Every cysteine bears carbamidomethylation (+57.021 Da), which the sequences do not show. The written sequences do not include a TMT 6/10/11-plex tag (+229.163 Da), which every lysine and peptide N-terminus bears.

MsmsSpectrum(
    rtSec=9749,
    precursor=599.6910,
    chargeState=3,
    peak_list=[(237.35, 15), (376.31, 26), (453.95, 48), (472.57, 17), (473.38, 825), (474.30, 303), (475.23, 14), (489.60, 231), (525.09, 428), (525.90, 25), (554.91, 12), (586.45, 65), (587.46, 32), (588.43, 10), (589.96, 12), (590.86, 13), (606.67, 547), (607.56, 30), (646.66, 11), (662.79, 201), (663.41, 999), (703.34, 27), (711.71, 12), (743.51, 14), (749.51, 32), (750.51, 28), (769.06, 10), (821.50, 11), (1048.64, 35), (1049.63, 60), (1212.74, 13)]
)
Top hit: AIETVYAAYLPK (confidence 90%)
Modified residues: only the fixed ones | Intensity explained: 68% | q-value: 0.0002 | From protein: DNA mismatch repair protein Mlh1 (MLH1, P40692) | Position in protein: 275-286 | Protein's organism: Homo sapiens | Observed mass: 1796.051 Da | Order taken from the database: A1-V5
Peak labels:
- y2, 473.38
- b9^2, 606.67
- b8^2, 525.09
- y2+i, 474.30
- b7^2, 489.60
- b10^2, 662.79
- y3, 586.45
- b6^2, 453.95
- b8, 1048.64
- y4, 749.51
- y3+i, 587.46
- y1, 376.31
- b5, 743.51

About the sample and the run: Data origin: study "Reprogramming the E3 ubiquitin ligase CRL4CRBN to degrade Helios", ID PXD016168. Species of origin: Homo sapiens. Sample details: run type: fraction series; strain: Jurkat; material: cells; health: T-cell acute lymphoblastic leukemia cell line; time: 4 hours; tmt channels: vehicle (DMSO) x3, ALV1 1 µM, ALV2 1 µM; fraction: 8. Proteins were proteolysed with trypsin. Mass spectrometer Orbitrap Fusion Lumos, fragmentation CID. Expect fragment mass errors of up to 0.5 m/z.